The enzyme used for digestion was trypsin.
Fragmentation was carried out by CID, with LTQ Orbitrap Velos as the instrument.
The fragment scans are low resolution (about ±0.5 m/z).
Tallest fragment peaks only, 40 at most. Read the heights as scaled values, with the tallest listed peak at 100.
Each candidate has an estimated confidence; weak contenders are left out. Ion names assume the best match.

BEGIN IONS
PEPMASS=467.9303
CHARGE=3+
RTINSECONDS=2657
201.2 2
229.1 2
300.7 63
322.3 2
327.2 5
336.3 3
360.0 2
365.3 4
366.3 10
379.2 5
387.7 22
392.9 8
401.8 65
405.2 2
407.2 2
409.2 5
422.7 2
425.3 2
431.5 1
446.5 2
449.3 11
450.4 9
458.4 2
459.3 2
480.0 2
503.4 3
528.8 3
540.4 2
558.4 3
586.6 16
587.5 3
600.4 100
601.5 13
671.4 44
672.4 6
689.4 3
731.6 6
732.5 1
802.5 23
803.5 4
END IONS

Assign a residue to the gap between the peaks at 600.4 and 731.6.
The observed gap, 131.2, agrees with the residue mass of methionine (M), 131.0.

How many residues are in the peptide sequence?
It contains 13 residues.

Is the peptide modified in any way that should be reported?
No reportable modification.

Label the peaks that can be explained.
y4 (446.5) | y5 (503.4) | y6 (600.4) | y6²⁺ (300.7) | y7 (731.6) | y7²⁺ (366.3) | y8²⁺ (422.7) | b5 (558.4) | b6 (671.4) | b6²⁺ (336.3) | b7 (802.5) | b7²⁺ (401.8) | b5-H2O (540.4) | y6 isotope (601.5) | b6 isotope (672.4) | y7 isotope (732.5) | b7 isotope (803.5)

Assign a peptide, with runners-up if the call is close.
{"NKDISLMPGVSIK": "99%"}

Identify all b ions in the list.
b5, b6 and b7.

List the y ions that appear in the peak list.
y4, y5, y6, y7 and y8.

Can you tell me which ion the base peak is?
The ion y6 gives the peak at m/z 600.4; it corresponds to the last 6 residues (PGVSIK), charge 1+.

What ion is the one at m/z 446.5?
Peak m/z 446.5 -> y4: the last 4 residues (VSIK), charge 1+.